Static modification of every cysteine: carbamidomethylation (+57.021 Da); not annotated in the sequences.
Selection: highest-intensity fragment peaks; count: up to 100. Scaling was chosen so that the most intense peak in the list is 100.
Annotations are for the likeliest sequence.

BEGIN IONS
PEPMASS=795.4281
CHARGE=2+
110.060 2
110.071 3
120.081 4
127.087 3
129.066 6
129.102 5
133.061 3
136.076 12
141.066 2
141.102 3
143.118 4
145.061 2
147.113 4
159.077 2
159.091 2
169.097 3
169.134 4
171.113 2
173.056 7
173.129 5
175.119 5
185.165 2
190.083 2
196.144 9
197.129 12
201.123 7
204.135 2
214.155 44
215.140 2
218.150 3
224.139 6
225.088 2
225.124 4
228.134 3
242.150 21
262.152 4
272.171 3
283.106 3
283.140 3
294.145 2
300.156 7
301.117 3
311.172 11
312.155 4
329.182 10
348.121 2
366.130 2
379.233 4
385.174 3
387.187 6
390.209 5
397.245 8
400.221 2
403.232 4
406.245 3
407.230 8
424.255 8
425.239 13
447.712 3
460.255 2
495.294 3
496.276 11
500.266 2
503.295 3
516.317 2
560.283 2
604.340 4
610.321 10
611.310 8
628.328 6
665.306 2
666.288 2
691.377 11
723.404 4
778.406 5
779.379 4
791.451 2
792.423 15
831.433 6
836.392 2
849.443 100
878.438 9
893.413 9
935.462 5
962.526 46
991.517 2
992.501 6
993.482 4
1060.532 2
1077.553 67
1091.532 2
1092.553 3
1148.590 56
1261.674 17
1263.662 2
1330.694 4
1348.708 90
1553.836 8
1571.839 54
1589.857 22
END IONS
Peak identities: 175.119 y1 | 262.152 y2 | 390.209 y3 | 503.295 y4 | 604.340 y5 | 691.377 y6 | 792.423 y7 | 849.443 y8 | 962.526 y9 | 1077.553 y10 | 1148.590 y11 | 1261.674 y12 | 1348.708 y13 | 242.150 b2 | 329.182 b3 | 628.328 b6 | 831.433 y8-H2O | 1060.532 y10-NH3 | 1330.694 y13-H2O | 224.139 b2-H2O | 225.124 b2-NH3 | 311.172 b3-H2O | 312.155 b3-NH3 | 424.255 b4-H2O | 425.239 b4-NH3 | 495.294 b5-H2O | 496.276 b5-NH3 | 610.321 b6-H2O | 611.310 b6-NH3 | 723.404 b7-H2O | 214.155 a2 | 1589.857 p | 141.066 GT-H2O internal | 143.118 IG-CO internal | 159.077 GT internal | 171.113 IG internal | 173.129 IS-CO internal | 197.129 TI-H2O internal | 201.123 IS internal | 215.140 TI internal | 300.156 LAD internal | 387.187 SLAD internal
Match: QISLADIGTSTIQSR
Conf.: very high, 99%
Modified residues: none
Monoisotopic mass: 1588.8420 Da
Precursor mass error: -0.3 ppm
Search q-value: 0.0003
Protein match: Molybdenum cofactor biosynthesis protein B (moaB2, Q9HZH7)
Position in protein: 109-123
Organism: Pseudomonas aeruginosa
Measured neutral mass: 1588.842 Da

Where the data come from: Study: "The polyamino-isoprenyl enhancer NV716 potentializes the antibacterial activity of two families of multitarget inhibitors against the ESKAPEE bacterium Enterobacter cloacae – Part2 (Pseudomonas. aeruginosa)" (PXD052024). Taxonomy: Pseudomonas aeruginosa BWHPSA046. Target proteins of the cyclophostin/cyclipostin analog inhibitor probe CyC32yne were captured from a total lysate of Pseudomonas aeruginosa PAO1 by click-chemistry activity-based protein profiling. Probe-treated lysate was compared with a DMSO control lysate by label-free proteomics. Recorded for this sample: strain: PAO1; material: total cell lysate; extract: streptavidin enrichment of desthiobiotin-clicked proteins. Proteins were cut into peptides with trypsin. MS instrument: Q Exactive Plus. Charge deconvolution was applied to those fragments whose charge was readable.